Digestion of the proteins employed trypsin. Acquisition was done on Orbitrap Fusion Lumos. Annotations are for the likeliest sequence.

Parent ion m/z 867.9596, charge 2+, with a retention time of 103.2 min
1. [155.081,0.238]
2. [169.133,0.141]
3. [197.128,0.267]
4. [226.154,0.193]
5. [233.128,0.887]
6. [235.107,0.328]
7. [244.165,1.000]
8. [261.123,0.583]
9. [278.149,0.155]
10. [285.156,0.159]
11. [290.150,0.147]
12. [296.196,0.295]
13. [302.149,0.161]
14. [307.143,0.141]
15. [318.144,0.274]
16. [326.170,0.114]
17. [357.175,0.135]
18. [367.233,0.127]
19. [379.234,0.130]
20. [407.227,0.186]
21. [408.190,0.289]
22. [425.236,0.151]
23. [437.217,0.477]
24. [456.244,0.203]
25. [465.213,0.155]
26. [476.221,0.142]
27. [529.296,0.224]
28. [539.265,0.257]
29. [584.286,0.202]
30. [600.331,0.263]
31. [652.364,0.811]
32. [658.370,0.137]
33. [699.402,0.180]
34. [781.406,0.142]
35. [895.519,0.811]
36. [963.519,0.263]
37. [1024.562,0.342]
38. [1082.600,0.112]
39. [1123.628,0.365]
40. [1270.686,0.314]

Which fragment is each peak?
244.165 (y2); 895.519 (y9); 437.217 (a4); 1123.628 (y11); 1024.562 (y10); 1270.686 (y12); 296.196 (int(PVV)); 408.190 (int(PYF)); 318.144 (int(GPY)); 600.331 (y6); 529.296 (y5); 226.154 (y2-H2O); 699.402 (y7); 302.149 (b3); 465.213 (b4); 425.236 (int(VEPV)); 357.175 (int(AGLD)); 367.233 (int(PVVA)); 326.170 (int(VEP))

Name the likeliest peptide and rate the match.
1) FGPYFVEPVVAGLDPK	99%

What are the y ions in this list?
y2, y5, y6, y7, y9, y10, y11 and y12.

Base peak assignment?
The identity of the m/z 244.165 peak is y2: the last 2 residues (PK), charge 1+.

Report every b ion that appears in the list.
b3 and b4.